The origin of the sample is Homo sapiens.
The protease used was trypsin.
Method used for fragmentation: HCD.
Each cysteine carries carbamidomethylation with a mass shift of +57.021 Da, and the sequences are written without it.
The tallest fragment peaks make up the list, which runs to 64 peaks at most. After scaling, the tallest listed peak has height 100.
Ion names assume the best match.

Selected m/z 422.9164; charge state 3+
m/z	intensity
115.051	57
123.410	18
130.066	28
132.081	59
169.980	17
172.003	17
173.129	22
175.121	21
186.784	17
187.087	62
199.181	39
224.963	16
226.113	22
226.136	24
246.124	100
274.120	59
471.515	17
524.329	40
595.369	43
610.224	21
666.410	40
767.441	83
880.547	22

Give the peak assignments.
y1 = 175.121; y4 = 524.329; y5 = 595.369; y6 = 666.410; y7 = 767.441; y8 = 880.547; b2 = 274.120; a2 = 246.124

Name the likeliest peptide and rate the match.
SWILTAAHVLR
Confidence: 99%

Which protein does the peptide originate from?
Isoform 2 of Mannan-binding lectin serine protease 1 (MASP1, P48740-2), residues 490 to 500.

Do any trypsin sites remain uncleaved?
No, none.